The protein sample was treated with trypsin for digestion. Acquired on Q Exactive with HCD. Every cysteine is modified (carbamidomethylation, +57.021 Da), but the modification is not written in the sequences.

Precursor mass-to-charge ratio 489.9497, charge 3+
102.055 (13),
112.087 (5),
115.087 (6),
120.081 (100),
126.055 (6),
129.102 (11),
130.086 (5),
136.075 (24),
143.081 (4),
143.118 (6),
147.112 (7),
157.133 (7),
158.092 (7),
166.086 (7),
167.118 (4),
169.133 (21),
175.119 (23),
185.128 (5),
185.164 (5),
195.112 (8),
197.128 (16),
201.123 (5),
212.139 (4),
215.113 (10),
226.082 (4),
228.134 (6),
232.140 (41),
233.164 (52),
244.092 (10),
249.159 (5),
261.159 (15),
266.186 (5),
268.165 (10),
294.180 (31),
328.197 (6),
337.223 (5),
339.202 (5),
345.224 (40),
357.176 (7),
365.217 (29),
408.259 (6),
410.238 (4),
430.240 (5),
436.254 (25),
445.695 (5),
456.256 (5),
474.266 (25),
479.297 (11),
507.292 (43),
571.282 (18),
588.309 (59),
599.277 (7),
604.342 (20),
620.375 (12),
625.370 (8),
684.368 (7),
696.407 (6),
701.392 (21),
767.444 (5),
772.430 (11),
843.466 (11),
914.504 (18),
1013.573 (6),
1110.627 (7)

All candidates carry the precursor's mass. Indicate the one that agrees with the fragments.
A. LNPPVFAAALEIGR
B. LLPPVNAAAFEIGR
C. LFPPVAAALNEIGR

(C)

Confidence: 99%
Assigned peaks:
- y1 +R, 175.119
- y2 +G, 232.140
- y3 +I, 345.224
- y4 +E, 474.266
- y5 +N, 588.309
- y6 +L, 701.392
- y7 +A, 772.430
- y8 +A, 843.466
- y9 +A, 914.504
- y10 +V, 1013.573
- y10^2+, 507.292
- y11 +P, 1110.627
- y12^2+ +P, 604.342
- b2 +LF, 261.159
- b6, 625.370
- b7 +A, 696.407
- b8 +A, 767.444
- y1-NH3, 158.092
- y2-NH3, 215.113
- y3-NH3, 328.197
- y4-H2O, 456.256
- y5-NH3, 571.282
- y6-NH3, 684.368
- a2, 233.164
- internal AA-CO, 115.087
- internal AA, 143.081
- internal AL-CO, 157.133
- internal PP-CO, 167.118
- internal PV-CO, 169.133
- internal AL, 185.128
- internal PP, 195.112
- internal PV, 197.128
- internal NE-H2O, 226.082
- internal LN, 228.134
- internal NE, 244.092
- internal PVA, 268.165
- internal PPV, 294.180
- internal PVAA, 339.202
- internal LNE, 357.176
- internal PPVA, 365.217
- internal PVAAA, 410.238
- internal PPVAA, 436.254
- E immonium, 102.055
- R-NH3 immonium, 112.087
- F immonium, 120.081